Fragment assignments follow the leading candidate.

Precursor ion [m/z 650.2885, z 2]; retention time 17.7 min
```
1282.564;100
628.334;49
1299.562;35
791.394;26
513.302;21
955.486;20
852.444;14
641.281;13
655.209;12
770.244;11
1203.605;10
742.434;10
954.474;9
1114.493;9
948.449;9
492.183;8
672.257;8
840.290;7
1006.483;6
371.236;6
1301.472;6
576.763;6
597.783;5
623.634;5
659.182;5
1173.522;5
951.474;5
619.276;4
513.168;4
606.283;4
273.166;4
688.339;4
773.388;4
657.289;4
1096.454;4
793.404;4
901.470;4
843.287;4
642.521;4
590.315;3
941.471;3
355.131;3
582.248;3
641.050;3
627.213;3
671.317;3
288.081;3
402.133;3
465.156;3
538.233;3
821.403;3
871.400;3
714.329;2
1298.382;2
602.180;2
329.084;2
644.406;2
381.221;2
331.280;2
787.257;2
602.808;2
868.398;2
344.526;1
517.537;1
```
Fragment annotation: 371.236 -> y3 +VPR, 513.302 -> y5 +AA, 628.334 -> y6 +D, 791.394 -> y7 +Y, 954.474 -> y8 +Y, 1114.493 -> y9 +C(+57.02), 672.257 -> b5, 787.257 -> b6 +D, 773.388 -> y7-H2O, 1096.454 -> y9-H2O, 329.084 -> b3-NH3, 655.209 -> b5-NH3, 770.244 -> b6-NH3, 840.290 -> b7-H2O, 641.281 -> precursor-H2O(2+), 1299.562 -> precursor
Proposed sequence: QGC(+57.02)YYDAAVPR, probability 0.99
Theoretical neutral mass: 1298.5714 Da | Share of listed intensity explained: 41% | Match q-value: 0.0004 | Taxon: Periconia digitata | Measured neutral mass: 1298.562 Da | Cleavage: one end was not made by the enzyme | Residues whose order the peaks leave open: Q1-G2, V9-R11

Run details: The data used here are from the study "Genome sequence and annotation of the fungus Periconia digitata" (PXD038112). The sample originates from Periconia digitata. Recorded for this sample: strain: Y3 (CNCM I-4278); material: mycelium. The proteins were cleaved with trypsin. Recorded on timsTOF Pro.